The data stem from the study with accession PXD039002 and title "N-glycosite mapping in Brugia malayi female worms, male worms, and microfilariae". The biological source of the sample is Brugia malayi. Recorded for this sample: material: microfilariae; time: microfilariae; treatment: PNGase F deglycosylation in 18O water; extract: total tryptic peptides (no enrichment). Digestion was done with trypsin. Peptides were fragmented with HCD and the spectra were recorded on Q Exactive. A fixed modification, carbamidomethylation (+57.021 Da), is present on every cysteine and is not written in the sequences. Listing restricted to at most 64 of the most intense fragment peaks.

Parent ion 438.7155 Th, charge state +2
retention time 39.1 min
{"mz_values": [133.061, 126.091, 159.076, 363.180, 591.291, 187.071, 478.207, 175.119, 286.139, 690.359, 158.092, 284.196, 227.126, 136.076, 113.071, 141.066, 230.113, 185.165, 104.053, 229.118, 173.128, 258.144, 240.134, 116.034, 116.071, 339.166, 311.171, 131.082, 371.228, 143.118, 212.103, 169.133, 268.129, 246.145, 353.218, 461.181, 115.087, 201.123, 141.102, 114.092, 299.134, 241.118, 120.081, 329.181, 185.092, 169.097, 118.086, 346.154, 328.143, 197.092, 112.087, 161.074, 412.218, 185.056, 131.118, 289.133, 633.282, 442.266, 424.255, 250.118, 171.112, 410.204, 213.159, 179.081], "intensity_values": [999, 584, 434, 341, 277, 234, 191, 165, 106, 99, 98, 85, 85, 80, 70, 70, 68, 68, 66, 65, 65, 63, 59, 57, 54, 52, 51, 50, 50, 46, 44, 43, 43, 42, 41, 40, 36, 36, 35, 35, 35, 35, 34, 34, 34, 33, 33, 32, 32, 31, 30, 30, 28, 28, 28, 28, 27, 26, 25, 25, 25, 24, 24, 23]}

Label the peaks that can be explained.
175.12 -> y1 +R; 363.18 -> y3 +GM; 478.21 -> y4 +D; 591.29 -> y5 +I; 690.36 -> y6 +V; 187.07 -> b2 +DA; 286.14 -> b3 +V; 158.09 -> y1-NH3; 289.13 -> y2-NH3; 346.15 -> y3-NH3; 461.18 -> y4-NH3; 268.13 -> b3-H2O; 159.08 -> a2; 258.14 -> a3; 284.20 -> int. AVI; 104.05 -> M immonium; 112.09 -> R-NH3 immonium

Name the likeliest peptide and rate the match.
  DAVIDGMR (0.99)